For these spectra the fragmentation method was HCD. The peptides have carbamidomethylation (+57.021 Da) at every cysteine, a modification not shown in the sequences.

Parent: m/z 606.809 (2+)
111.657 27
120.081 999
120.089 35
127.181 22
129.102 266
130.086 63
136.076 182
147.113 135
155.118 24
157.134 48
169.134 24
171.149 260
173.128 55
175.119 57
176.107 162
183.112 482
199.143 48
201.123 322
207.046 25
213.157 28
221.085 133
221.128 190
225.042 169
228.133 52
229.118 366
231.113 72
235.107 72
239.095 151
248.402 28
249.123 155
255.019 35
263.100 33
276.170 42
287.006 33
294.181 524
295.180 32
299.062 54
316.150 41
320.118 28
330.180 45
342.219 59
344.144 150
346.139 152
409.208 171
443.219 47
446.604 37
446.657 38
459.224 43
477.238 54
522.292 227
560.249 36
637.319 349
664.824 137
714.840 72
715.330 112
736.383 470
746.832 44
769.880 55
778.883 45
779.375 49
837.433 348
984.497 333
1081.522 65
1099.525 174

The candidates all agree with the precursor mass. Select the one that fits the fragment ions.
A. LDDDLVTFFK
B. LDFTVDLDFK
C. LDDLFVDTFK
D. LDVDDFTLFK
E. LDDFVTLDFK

LDFTVDLDFK, choice B. Count the b and y ions that match: 6 for A, 11 for B, 6 for C, 6 for D and 8 for E.

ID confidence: very high
Peak assignments: 120.08 = imm(F), 294.18 = y(2), 736.38 = y(6), 229.12 = b(2), 637.32 = y(5), 837.43 = y(7), 984.50 = y(8), 201.12 = a(2), 129.10 = y(1)-H2O, 522.29 = y(4), 221.13 = int FT-CO, 1099.53 = y(9), 409.21 = y(3), 249.12 = int FT, 344.14 = int DLD, 147.11 = y(1), 235.11 = int DF-CO, 231.11 = int FT-H2O, 1081.52 = y(9)-H2O, 130.09 = y(1)-NH3, 477.24 = b(4), 459.22 = b(4)-H2O, 276.17 = y(2)-H2O, 316.15 = int TVD, 263.10 = int DF